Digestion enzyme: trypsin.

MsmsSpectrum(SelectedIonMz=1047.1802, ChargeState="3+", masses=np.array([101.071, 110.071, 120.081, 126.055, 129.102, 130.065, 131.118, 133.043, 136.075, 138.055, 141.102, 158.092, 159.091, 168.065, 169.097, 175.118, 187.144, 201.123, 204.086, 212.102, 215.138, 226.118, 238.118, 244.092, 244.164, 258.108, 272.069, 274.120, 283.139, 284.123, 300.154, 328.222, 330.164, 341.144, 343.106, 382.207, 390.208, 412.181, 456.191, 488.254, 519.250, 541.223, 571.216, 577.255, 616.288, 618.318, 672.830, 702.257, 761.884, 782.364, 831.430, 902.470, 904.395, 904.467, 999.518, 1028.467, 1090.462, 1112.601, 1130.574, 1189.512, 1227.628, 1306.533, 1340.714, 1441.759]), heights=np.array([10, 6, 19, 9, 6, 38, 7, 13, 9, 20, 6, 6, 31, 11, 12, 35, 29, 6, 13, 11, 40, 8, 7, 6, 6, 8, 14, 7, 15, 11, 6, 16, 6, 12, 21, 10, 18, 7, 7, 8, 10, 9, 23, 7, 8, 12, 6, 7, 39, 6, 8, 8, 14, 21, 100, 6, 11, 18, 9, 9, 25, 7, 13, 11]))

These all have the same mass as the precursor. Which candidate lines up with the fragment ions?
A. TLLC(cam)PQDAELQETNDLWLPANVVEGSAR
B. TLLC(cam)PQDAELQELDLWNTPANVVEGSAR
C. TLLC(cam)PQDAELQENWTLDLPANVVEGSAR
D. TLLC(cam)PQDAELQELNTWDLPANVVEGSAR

Best fit: C
Matches among the b and y ions: 12 for A, 11 for B, 15 for C and 13 for D.

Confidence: 0.99
Ion assignments: Imm-Q 101.07; Imm-C(cam) 133.04; int(PA-28) 141.10; y1-17 158.09; Imm-W 159.09; int(PA) 169.10; y1 175.12; a2 187.14; b2 215.14; int(PQ) 226.12; int(QD) 244.09; int(QE) 258.11; int(LC(cam)) 274.12; int(PAN) 283.14; b3 328.22; int(TLD) 330.16; int(PQD) 341.14; int(PANV) 382.21; y4 390.21; int(PQDA) 412.18; b4 488.25; y5 519.25; int(PQDAE) 541.22; y6 618.32; y8 831.43; y9 902.47; y10 999.52; b9 1028.47; y11 1112.60; y12 1227.63; y13 1340.71; y14 1441.76